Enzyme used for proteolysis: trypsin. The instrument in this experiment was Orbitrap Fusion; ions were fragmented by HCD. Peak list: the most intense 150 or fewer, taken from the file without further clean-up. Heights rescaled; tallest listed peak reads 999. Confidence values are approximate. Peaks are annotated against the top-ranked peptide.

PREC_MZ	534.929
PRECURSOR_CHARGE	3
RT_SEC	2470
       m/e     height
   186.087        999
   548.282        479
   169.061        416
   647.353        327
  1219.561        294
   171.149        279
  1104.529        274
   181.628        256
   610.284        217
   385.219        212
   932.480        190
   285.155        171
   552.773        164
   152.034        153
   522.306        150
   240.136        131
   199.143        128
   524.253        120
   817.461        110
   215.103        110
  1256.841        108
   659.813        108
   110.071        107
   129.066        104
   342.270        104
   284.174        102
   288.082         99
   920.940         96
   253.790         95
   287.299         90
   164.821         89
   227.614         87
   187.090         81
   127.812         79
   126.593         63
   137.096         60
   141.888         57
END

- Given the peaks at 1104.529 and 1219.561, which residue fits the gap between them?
  Measured gap 115.032 versus residue mass 115.027: a match to aspartate (D).

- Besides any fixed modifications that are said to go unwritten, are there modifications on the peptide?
  Yes, list deamidation on N8.

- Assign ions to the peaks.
  - 284.174: y2
- 385.219: y3
- 548.282: y4
- 647.353: y5
- 817.461: y7
- 932.480: y8
- 524.253: y9++
- 1104.529: y10
- 552.773: y10++
- 1219.561: y11
- 610.284: y11++
- 659.813: y12++
- 186.087: b2
- 285.155: b3
- 169.061: b2-NH3
- 171.149: int. VV-CO
- 199.143: int. VV
- 215.103: int. VD
- 288.082: int. DGD
- 110.071: immonium H
- 187.090: b2 iso1

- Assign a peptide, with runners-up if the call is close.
  GQVVDGDN(deam)GIVYTHK (98%)

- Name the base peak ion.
  It is b2 at m/z 186.087: the first 2 residues (GQ), charge 1+.

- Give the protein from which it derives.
  Delta-1-pyrroline-5-carboxylate synthase B (P5CSB, P54888), residues 697 to 711 (shared; other genes: 2).

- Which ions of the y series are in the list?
  y2, y3, y4, y5, y7, y8, y9, y10, y11 and y12.

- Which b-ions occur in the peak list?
  b2 and b3.